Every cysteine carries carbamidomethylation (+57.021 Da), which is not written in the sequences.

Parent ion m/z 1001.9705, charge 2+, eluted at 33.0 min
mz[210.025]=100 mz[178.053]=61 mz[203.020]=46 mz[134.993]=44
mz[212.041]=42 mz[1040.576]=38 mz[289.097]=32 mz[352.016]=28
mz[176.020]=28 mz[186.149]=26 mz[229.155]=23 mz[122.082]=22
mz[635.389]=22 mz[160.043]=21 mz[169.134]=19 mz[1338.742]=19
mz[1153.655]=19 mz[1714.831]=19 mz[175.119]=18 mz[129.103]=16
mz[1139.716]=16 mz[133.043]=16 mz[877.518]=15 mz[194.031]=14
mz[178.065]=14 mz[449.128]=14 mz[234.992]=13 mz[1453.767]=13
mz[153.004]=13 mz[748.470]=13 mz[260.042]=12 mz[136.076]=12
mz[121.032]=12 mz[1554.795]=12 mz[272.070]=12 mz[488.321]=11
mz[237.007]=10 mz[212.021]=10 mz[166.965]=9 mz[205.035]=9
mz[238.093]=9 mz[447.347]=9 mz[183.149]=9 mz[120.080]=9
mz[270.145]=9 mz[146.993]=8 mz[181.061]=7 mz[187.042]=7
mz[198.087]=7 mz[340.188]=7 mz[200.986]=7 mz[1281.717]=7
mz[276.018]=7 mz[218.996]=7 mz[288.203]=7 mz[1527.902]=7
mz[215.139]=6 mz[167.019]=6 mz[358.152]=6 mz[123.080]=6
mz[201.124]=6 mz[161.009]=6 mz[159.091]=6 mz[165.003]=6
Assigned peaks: Imm-F at 120.080 | a1 at 133.043 | Imm-Y at 136.076 | y1 at 175.119 | b2-NH3 at 272.070 | y2 at 288.203 | b2 at 289.097 | b3 at 449.128 | y4 at 488.321 | y5 at 635.389 | y6 at 748.470 | y7 at 877.518 | y8 at 1040.576 | y9 at 1153.655 | y10 at 1281.717 | y11 at 1338.742 | y12 at 1453.767 | y13 at 1554.795 | y14 at 1714.831
Proposed peptide: CQCTDGQIYEIFSLIR (prob. 99%)
PTMs: only the fixed ones | Calculated monoisotopic mass: 2001.9288 Da | Precursor mass error: -1.2 ppm | Residues whose order the peaks leave open: C1-Q2, S13-L14

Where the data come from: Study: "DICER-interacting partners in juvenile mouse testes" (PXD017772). Biological source: Mus musculus. The sample: material: testis lysate; time: 17-18 days postpartum; treatment: anti-DICER immunoprecipitation; extract: immunoprecipitate, on-bead trypsin digest. The proteins underwent trypsin digestion. How were the spectra acquired? On Q Exactive HF-X, using HCD.